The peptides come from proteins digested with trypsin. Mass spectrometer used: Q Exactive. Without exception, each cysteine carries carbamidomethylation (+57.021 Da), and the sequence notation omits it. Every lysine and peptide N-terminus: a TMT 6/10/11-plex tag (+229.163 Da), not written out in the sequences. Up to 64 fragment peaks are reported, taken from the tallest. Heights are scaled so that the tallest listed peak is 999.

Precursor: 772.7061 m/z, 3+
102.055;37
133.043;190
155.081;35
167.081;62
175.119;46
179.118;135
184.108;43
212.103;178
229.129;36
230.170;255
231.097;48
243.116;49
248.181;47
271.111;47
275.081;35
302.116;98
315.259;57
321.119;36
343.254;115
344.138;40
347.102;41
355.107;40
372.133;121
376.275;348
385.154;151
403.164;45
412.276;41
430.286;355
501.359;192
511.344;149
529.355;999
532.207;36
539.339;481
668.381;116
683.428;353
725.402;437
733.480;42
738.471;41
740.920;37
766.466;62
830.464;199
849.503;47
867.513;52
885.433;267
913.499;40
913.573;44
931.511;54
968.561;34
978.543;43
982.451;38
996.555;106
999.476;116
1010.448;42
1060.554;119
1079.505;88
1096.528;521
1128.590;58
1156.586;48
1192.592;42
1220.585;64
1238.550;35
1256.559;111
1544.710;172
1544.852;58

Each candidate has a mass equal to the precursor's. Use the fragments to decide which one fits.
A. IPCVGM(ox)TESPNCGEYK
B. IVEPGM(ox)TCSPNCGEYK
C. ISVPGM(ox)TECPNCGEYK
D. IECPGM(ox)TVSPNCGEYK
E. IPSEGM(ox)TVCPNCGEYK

C. The matched b and y ions number 9 for A, 9 for B, 16 for C, 9 for D and 11 for E.

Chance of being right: 0.99
Fragment annotation:
mz,ion
376.28,y1
539.34,y2
668.38,y3
725.40,y4
885.43,y5
999.48,y6
1096.53,y7
1256.56,y8
343.25,b1
430.29,b2
529.36,b3
683.43,b5
830.46,b6
931.51,b7
1060.55,b8
1220.59,b9
982.45,y6-NH3
1079.51,y7-NH3
1238.55,y8-H2O
412.28,b2-H2O
511.34,b3-H2O
766.47,b6-CH4SO
867.51,b7-CH4SO
913.50,b7-H2O
996.56,b8-CH4SO
1156.59,b9-CH4SO
315.26,a1
501.36,a3
1192.59,a9
155.08,int(PG)
184.11,int(PN-CO)
212.10,int(PN)
231.10,int(TE)
275.08,int(NC)
302.12,int(PGM(ox))
347.10,int(CGE)
372.13,int(CPN)
403.16,int(PGM(ox)T)
532.21,int(PGM(ox)TE)
102.06,E immonium
133.04,C(cam) immonium
230.17,intact tag